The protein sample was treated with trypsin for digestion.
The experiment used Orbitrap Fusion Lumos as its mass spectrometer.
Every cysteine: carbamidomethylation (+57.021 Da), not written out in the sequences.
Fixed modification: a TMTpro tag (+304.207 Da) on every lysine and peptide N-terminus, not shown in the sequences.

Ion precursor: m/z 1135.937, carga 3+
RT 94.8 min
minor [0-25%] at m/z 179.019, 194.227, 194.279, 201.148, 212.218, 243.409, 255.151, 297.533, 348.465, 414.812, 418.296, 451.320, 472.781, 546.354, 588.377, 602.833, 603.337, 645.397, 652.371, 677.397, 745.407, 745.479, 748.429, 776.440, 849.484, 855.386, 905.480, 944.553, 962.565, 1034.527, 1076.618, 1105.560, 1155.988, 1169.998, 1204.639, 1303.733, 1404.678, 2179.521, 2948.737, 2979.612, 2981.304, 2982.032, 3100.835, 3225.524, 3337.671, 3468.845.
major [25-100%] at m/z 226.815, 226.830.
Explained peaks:
451.320,y1+ +K
588.377,y2+ +H
645.397,y3+ +G
776.440,y4+ +M
905.480,y5+ +E
1034.527,y6+ +E
1105.560,y7+ +A
1204.639,y8+ +V
418.296,b1+ +L
546.354,b3+ +GA
677.397,b4+ +M
748.429,b5+ +A
849.484,b6+ +T
962.565,b7+ +I
1076.618,b8+ +N
1303.733,b10+ +QV
944.553,b7-H2O+
Peptide candidates:
1) LGAMATINQVIDQETAQLVAEEMGHK: 0.99
Modifications: only the fixed ones
Chemical formula: C134[13C]14H247N35[15N]4O47S2
Calculated monoisotopic mass: 3404.7929 Da
Explained intensity: 36%
Cleavages seen: 16 of 25
Observed mass: 3404.789 Da
Order not fixed by the main ion series: G2-A3, Q9-V10, I11-L18